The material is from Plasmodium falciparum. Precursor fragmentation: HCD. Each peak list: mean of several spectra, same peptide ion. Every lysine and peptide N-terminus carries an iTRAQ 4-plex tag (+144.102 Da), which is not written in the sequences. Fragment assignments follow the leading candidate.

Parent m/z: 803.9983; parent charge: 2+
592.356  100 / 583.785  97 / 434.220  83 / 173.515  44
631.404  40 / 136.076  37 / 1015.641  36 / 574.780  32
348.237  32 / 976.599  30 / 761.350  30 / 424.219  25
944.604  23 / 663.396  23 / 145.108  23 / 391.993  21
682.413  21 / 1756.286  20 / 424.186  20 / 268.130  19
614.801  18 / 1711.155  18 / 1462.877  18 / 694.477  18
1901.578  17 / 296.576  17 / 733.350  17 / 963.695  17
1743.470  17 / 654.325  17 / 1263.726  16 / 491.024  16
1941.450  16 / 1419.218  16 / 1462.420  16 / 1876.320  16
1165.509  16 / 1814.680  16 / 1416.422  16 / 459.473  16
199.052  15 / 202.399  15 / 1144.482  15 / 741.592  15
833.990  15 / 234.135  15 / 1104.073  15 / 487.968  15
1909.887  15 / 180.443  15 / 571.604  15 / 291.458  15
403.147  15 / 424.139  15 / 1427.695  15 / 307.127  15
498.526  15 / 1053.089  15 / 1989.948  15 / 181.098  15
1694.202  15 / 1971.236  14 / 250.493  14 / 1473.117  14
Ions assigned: 145.11 cleaved tag, 348.24 y2, 592.36 y4, 631.40 b3, 663.40 y5, 682.41 y10(2+), 944.60 b6, 976.60 y8, 1015.64 b7
Best candidate: VKDISLAPFGK, probability 99%
PTMs: only the fixed ones | Calculated monoisotopic mass: 1605.9819 Da | Residues the ladder does not order: K2-D3, I4-L6, P8-F9, G10-K11